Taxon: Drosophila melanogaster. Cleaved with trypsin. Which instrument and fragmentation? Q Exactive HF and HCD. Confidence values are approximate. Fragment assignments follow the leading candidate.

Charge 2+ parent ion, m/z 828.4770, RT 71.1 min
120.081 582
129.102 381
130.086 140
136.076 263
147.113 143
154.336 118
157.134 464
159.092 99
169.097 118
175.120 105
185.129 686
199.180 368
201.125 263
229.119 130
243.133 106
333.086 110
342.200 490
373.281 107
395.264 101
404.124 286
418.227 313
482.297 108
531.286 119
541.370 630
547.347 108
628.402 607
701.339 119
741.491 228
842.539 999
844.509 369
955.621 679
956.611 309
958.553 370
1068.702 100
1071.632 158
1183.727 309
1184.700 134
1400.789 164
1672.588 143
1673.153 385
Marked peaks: [(147.113, "y1"), (373.281, "y3"), (541.370, "y5"), (628.402, "y6"), (741.491, "y7"), (842.539, "y8"), (955.621, "y9"), (1068.702, "y10"), (1183.727, "y11"), (1400.789, "y13"), (185.129, "b2"), (701.339, "b7"), (129.102, "y1-H2O"), (130.086, "y1-NH3"), (157.134, "a2"), (169.097, "internal PA"), (201.125, "internal IS"), (229.119, "internal DL"), (333.086, "internal GC[Carbamidomethyl]D"), (342.200, "internal DLL"), (395.264, "internal PALL"), (404.124, "internal AGC[Carbamidomethyl]D")]
Assignment: ALAGC[Carbamidomethyl]DLLTISPALLK, 0.99
Modifications: carbamidomethylation on C5; Chemical formula: C74H130N18O22S; Theoretical neutral mass: 1654.9328 Da; Precursor mass error: +4.0 ppm; Matched intensity: 64%; Bond coverage: 11 of 15; From protein: Probable transaldolase (Taldo, Q9W1G0); Residues: 246-261; Neutral mass: 1654.939 Da; Stretches of unproven order: A1-L2, G4-C5, P12-A13